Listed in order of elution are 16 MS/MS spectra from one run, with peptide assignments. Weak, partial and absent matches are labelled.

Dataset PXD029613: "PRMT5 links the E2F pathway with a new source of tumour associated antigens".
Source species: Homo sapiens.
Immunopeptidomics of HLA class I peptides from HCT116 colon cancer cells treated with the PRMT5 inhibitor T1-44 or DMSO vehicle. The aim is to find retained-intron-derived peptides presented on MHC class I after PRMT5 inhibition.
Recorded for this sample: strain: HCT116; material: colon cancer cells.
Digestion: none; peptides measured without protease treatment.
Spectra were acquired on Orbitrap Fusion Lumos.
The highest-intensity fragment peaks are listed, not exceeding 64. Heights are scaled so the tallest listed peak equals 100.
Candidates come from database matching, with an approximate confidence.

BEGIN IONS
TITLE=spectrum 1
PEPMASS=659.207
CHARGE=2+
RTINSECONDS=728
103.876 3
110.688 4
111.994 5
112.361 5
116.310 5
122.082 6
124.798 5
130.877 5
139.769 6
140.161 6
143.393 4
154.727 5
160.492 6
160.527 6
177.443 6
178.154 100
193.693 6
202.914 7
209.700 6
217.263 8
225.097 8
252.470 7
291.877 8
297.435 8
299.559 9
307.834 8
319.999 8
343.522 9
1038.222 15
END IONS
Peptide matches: none found

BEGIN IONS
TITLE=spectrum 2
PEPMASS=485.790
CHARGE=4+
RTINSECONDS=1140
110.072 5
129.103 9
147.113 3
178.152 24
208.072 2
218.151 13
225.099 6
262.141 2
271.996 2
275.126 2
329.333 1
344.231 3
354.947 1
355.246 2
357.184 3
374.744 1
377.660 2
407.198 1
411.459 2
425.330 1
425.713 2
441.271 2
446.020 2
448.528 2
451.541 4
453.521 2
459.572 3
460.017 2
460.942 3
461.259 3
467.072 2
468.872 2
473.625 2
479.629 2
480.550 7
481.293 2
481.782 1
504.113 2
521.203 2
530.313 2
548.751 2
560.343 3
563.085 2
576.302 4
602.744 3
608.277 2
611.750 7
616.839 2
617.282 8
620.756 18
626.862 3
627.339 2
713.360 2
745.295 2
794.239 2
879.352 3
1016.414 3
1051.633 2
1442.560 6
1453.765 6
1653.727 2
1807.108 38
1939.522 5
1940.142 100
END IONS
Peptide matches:
- PKRKAKGDAKGDKAKVKD: fairly high, 90%
PTMs: none
Backbone bonds with an ion: 6 of 17
Annotation:
m/z 262.14: y2
m/z 560.34: y5
m/z 530.31: y10++
m/z 355.25: b6++
m/z 441.27: b8++
m/z 626.86: b12++
m/z 460.94: b13+++
m/z 1807.11: b17
m/z 481.29: prec-H2O++++
m/z 1940.14: prec

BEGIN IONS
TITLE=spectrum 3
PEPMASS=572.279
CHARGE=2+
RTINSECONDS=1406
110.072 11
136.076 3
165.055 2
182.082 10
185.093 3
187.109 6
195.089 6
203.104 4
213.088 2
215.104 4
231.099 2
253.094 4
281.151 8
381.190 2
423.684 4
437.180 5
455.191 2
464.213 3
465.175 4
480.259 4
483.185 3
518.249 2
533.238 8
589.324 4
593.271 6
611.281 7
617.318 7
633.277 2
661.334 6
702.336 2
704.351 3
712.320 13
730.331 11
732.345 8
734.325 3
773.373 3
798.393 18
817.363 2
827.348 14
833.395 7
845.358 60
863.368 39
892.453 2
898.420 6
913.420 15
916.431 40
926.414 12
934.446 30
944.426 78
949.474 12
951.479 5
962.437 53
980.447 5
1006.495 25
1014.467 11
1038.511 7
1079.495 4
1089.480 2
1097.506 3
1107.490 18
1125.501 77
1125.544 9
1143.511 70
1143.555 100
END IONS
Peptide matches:
- HGGSGGRGVSVSS: low, 60%
Annotation:
m/z 892.45: y10
m/z 949.47: y11
m/z 1006.50: y12
m/z 195.09: b2
m/z 951.48: b11
m/z 1038.51: b12
m/z 934.45: b11-NH3
m/z 1143.56: prec
m/z 110.07: imm(H)
Probable co-eluting peptide: ETDHKHDVY (2+, m/z 572.26): y1 182.08, b2 231.10, y2 281.15, b4 483.19, y4 533.24, b5 611.28, y5 661.33, y6 798.39, b7 863.37, y7 913.42, b8 962.44, y8 1014.47

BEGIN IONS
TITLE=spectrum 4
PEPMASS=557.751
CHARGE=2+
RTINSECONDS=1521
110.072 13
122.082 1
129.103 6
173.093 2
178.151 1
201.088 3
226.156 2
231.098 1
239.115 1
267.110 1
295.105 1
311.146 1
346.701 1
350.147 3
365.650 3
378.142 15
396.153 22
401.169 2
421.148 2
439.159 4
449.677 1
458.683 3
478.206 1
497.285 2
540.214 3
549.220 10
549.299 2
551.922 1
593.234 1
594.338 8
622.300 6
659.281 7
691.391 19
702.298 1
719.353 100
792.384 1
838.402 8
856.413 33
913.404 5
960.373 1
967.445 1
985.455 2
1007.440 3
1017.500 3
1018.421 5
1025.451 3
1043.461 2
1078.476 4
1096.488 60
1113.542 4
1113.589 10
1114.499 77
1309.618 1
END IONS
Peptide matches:
- EEHPGSRMTA: high, 99%
PTMs: none
Backbone bonds with an ion: 5 of 9
Annotation:
m/z 622.30: y6
m/z 719.35: y7
m/z 856.41: y8
m/z 985.46: y9
m/z 396.15: b3
m/z 1025.45: b9
m/z 173.09: y2-H2O
m/z 838.40: y8-H2O
m/z 967.45: y9-H2O
m/z 378.14: b3-H2O
m/z 1007.44: b9-H2O
m/z 231.10: a2
m/z 1114.50: prec
m/z 239.12: int(EH-CO)
m/z 267.11: int(EH)
m/z 110.07: imm(H)

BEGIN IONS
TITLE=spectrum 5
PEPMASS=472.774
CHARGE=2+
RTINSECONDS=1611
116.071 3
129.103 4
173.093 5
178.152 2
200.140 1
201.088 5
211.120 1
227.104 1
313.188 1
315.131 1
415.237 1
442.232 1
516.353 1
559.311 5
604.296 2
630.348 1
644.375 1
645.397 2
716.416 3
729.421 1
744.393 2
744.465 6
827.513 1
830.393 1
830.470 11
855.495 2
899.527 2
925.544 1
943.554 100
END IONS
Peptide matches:
- AEVELKKGA: fairly high, 90%
PTMs: none
Backbone bonds with an ion: 4 of 8
Annotation:
m/z 516.35: y5
m/z 645.40: y6
m/z 744.47: y7
m/z 201.09: b2
m/z 855.50: b8
m/z 173.09: a2

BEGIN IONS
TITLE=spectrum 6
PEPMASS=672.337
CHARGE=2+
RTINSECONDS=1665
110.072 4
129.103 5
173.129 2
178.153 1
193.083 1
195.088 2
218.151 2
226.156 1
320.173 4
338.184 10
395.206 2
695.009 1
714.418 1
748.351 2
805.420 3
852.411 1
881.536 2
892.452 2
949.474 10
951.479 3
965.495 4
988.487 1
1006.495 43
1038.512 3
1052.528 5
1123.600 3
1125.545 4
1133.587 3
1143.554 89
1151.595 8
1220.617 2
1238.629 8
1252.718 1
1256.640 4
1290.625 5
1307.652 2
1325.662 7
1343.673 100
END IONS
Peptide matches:
- SIHGGSGGRGVSVSS: high, 99%
PTMs: none
Backbone bonds with an ion: 10 of 14
Annotation:
m/z 193.08: y2
m/z 805.42: y9
m/z 892.45: y10
m/z 949.47: y11
m/z 1006.50: y12
m/z 1143.55: y13
m/z 1256.64: y14
m/z 338.18: b3
m/z 395.21: b4
m/z 965.50: b11
m/z 1052.53: b12
m/z 1151.60: b13
m/z 1238.63: b14
m/z 988.49: y12-H2O
m/z 1125.55: y13-H2O
m/z 320.17: b3-H2O
m/z 1133.59: b13-H2O
m/z 1220.62: b14-H2O
m/z 173.13: a2
m/z 1123.60: a13
m/z 1343.67: prec
m/z 195.09: int(HG)
m/z 110.07: imm(H)

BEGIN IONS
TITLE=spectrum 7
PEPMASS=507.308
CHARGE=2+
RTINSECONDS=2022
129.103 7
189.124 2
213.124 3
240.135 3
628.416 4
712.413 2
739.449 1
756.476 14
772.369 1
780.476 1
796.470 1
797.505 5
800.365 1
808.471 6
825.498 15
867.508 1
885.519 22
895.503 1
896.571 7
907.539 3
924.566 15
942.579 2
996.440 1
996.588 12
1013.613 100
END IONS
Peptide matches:
- KEQGRLLVA: high, 99%
PTMs: none
Backbone bonds with an ion: 6 of 8
Annotation:
m/z 189.12: y2
m/z 628.42: y6
m/z 756.48: y7
m/z 885.52: y8
m/z 712.41: b6
m/z 825.50: b7
m/z 924.57: b8
m/z 739.45: y7-NH3
m/z 867.51: y8-H2O
m/z 240.14: b2-H2O
m/z 808.47: b7-NH3
m/z 907.54: b8-NH3
m/z 797.51: a7
m/z 896.57: a8
m/z 1013.61: prec

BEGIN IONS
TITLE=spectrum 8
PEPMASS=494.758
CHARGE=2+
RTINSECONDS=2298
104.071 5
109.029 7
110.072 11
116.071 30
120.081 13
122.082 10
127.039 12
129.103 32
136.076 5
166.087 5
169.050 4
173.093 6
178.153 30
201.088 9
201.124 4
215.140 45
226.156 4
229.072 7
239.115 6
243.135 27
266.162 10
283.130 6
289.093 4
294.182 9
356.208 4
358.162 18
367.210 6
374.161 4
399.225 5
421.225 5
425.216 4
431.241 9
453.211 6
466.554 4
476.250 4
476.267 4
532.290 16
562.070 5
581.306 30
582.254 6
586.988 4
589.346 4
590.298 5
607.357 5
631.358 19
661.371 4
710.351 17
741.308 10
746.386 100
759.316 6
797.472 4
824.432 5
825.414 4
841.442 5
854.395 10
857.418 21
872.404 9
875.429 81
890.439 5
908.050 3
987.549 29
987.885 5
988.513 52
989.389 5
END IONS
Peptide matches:
- LEDVTHKF: high, 99%
PTMs: none
Backbone bonds with an ion: 7 of 7
Annotation:
m/z 166.09: y1
m/z 294.18: y2
m/z 431.24: y3
m/z 532.29: y4
m/z 631.36: y5
m/z 746.39: y6
m/z 875.43: y7
m/z 243.14: b2
m/z 358.16: b3
m/z 857.42: y7-H2O
m/z 215.14: a2
m/z 988.51: prec
m/z 201.12: int(VT)
m/z 239.12: int(TH)
m/z 266.16: int(HK)
m/z 367.21: int(THK)
m/z 453.21: int(DVTH)
m/z 110.07: imm(H)
m/z 120.08: imm(F)

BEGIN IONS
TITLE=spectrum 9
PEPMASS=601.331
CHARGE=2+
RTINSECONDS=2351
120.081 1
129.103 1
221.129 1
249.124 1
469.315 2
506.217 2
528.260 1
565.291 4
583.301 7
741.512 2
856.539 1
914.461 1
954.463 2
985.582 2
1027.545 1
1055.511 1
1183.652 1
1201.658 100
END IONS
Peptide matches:
- SEEDRVVVIR: fairly high, 90%
PTMs: none
Backbone bonds with an ion: 5 of 9
Annotation:
m/z 741.51: y6
m/z 856.54: y7
m/z 985.58: y8
m/z 914.46: b8
m/z 1027.55: b9
m/z 469.32: y4-NH3
m/z 1201.66: prec

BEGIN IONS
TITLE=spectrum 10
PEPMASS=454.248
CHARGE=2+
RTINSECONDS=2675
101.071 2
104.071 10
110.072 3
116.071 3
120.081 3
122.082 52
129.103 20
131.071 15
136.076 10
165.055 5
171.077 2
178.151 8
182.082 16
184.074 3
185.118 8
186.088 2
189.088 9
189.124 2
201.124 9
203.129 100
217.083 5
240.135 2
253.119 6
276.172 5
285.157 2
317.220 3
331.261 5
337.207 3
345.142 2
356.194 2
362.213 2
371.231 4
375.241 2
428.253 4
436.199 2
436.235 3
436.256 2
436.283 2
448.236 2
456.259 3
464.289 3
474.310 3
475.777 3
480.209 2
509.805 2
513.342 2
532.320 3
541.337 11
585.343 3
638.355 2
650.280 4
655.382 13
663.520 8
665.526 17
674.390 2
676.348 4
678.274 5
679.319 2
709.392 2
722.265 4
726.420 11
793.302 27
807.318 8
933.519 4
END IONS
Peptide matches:
- KEIGINAY: high, 99%
PTMs: none
Backbone bonds with an ion: 5 of 7
Annotation:
m/z 182.08: y1
m/z 253.12: y2
m/z 371.23: b3
m/z 428.25: b4
m/z 541.34: b5
m/z 655.38: b6
m/z 726.42: b7
m/z 240.14: b2-H2O
m/z 638.36: b6-NH3
m/z 709.39: b7-NH3
m/z 513.34: a5
m/z 136.08: imm(Y)

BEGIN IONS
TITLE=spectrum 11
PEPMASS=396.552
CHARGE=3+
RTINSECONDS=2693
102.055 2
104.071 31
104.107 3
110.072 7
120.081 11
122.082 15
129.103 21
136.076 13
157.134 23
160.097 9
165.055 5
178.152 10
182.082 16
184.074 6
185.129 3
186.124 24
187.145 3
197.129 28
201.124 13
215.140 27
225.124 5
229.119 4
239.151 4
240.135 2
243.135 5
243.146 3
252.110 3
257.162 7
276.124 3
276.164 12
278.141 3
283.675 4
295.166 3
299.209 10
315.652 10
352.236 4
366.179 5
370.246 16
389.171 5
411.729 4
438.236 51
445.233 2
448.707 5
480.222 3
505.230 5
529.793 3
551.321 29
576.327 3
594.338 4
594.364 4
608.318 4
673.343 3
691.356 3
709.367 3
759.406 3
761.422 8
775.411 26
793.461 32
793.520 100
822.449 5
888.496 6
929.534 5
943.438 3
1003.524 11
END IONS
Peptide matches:
- AIDIHNKTLY: high, 99%
PTMs: none
Backbone bonds with an ion: 5 of 9
Annotation:
m/z 182.08: y1
m/z 295.17: y2
m/z 775.41: y6
m/z 888.50: y7
m/z 1003.52: y8
m/z 185.13: b2
m/z 157.13: a2
m/z 366.18: int(DIH)
m/z 480.22: int(DIHN)
m/z 110.07: imm(H)
m/z 136.08: imm(Y)

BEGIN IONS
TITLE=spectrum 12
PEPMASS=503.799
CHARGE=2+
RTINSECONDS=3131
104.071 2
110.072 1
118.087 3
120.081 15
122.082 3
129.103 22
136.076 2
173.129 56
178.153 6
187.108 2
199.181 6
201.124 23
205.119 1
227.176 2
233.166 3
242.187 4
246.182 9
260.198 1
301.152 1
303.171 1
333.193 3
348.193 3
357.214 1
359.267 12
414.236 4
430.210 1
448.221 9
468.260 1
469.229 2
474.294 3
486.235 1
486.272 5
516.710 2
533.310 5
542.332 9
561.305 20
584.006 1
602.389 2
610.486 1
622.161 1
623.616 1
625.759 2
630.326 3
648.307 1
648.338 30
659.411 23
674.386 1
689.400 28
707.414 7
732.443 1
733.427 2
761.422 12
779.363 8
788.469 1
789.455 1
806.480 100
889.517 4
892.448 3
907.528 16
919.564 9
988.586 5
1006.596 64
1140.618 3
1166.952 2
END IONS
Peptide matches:
- SLFGKDIKV: high, 99%
PTMs: none
Backbone bonds with an ion: 8 of 8
Annotation:
m/z 118.09: y1
m/z 246.18: y2
m/z 359.27: y3
m/z 474.29: y4
m/z 602.39: y5
m/z 659.41: y6
m/z 806.48: y7
m/z 919.56: y8
m/z 201.12: b2
m/z 348.19: b3
m/z 533.31: b5
m/z 648.34: b6
m/z 761.42: b7
m/z 889.52: b8
m/z 788.47: y7-H2O
m/z 789.46: y7-NH3
m/z 630.33: b6-H2O
m/z 173.13: a2
m/z 733.43: a7
m/z 1006.60: prec
m/z 242.19: int(IK)
m/z 301.15: int(GKD)
m/z 333.19: int(FGK)
m/z 357.21: int(KDI)
m/z 414.24: int(GKDI)
m/z 448.22: int(FGKD)
m/z 120.08: imm(F)

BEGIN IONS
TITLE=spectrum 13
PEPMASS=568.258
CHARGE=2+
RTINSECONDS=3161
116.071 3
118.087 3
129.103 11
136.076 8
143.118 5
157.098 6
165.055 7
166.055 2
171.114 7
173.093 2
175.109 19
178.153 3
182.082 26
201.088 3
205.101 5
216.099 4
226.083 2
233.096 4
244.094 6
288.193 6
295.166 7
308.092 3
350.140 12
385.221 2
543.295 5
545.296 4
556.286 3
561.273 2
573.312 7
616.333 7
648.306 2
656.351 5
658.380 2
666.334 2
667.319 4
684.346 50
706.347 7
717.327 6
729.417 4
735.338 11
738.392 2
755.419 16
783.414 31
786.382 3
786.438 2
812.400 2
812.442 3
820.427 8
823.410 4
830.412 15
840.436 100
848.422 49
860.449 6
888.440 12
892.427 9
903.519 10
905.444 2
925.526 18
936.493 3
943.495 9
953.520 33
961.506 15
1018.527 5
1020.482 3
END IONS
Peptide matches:
- NEWDKIPSM(ox): fairly high, 90%
PTMs: oxidation on M9
Backbone bonds with an ion: 4 of 8
Annotation:
m/z 166.06: y1
m/z 350.14: y3
m/z 706.35: y6
m/z 892.43: y7
m/z 244.09: b2
m/z 786.38: b6
m/z 573.31: y5-H2O
m/z 226.08: b2-H2O
m/z 216.10: a2

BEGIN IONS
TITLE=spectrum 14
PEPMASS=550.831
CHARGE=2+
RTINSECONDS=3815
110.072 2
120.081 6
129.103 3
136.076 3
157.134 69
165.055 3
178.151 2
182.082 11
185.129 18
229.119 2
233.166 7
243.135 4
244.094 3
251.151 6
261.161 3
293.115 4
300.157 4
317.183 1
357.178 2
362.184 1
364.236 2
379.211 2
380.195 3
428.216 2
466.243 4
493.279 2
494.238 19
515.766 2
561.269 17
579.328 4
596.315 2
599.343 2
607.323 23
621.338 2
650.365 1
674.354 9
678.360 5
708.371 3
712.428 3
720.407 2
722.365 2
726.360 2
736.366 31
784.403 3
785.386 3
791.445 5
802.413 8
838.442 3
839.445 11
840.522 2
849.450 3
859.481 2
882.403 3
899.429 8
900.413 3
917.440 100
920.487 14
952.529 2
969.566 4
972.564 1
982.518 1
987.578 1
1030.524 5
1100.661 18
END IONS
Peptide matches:
- KLDEILKEI: medium, 80%
- KLEDKILEL: very low, 10%
Annotation under the best match:
m/z 859.48: y7
m/z 972.56: y8
m/z 599.34: b5
m/z 712.43: b6
m/z 840.52: b7
m/z 969.57: b8
m/z 243.14: y2-H2O
m/z 1100.66: prec

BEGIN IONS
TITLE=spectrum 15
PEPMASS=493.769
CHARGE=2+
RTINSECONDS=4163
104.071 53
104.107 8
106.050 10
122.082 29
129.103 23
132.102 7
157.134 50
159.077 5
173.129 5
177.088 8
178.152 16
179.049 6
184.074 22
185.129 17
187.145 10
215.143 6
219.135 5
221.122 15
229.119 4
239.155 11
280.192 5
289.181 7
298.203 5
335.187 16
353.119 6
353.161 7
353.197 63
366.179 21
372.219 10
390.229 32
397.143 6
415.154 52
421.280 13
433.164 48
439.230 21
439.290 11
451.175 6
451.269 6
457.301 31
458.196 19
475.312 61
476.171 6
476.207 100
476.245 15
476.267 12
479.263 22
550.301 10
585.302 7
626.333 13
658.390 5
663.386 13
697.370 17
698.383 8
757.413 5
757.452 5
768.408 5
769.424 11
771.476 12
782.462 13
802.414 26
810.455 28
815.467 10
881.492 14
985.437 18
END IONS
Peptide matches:
- AIIDHIFAS: medium, 80%
Annotation:
m/z 106.05: y1
m/z 177.09: y2
m/z 802.41: y7
m/z 185.13: b2
m/z 550.30: b5
m/z 663.39: b6
m/z 810.46: b7
m/z 881.49: b8
m/z 159.08: y2-H2O
m/z 157.13: a2
m/z 782.46: a7

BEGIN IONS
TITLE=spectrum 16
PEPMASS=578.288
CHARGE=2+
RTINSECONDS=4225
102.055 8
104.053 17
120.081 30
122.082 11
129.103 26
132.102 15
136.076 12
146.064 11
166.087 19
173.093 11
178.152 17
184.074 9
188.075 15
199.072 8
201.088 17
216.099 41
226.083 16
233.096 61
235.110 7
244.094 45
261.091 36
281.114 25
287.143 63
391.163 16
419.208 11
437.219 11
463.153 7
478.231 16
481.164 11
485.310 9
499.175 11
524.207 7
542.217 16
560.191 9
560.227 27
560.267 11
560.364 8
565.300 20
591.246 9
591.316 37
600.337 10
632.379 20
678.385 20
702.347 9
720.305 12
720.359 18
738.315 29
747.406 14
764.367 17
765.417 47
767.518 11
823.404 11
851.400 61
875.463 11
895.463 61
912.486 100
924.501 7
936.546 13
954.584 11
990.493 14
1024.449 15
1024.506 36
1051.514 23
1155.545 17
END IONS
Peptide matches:
- NEFSLKGVDF: high, 99%
PTMs: none
Backbone bonds with an ion: 6 of 9
Annotation:
m/z 166.09: y1
m/z 281.11: y2
m/z 565.30: y5
m/z 678.39: y6
m/z 765.42: y7
m/z 912.49: y8
m/z 244.09: b2
m/z 391.16: b3
m/z 875.46: b8
m/z 990.49: b9
m/z 747.41: y7-H2O
m/z 895.46: y8-NH3
m/z 1024.51: y9-NH3
m/z 226.08: b2-H2O
m/z 702.35: b6-NH3
m/z 216.10: a2
m/z 102.06: imm(E)
m/z 120.08: imm(F)